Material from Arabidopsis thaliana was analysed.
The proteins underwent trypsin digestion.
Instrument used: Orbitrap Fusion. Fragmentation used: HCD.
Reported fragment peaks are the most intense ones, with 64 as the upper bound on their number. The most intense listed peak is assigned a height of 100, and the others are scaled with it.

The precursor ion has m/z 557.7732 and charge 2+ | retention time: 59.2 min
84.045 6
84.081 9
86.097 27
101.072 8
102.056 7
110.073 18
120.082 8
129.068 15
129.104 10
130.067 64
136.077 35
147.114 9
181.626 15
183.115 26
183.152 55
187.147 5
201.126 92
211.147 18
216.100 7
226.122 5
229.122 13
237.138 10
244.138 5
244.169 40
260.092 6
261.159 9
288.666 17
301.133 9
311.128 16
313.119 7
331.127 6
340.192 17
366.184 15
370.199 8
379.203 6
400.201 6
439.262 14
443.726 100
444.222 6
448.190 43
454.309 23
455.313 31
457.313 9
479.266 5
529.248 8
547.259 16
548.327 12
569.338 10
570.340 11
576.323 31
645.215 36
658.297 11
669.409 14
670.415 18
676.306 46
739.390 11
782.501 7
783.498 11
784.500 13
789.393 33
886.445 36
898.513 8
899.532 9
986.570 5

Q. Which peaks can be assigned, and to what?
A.
311.128 y2 +YE
448.190 y3 +H
547.259 y4 +V
676.306 y5 +E
789.393 y6 +I
886.445 y7 +P
443.726 y7^2
229.122 b2 +EV
439.262 b4 +PI
529.248 y4-H2O
658.297 y5-H2O
102.056 a1
201.126 a2
183.152 int PI-CO
211.147 int PI
237.138 int VH
301.133 int HY
340.192 int PIE
366.184 int EVH
400.201 int VHY
479.266 int IEVH
576.323 int PIEVH
739.390 int PIEVHY
84.045 E-H2O immonium
86.097 L/I immonium
110.073 H immonium
136.077 Y immonium

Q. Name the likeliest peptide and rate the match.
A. EVPIEVHYE [firm, 99%]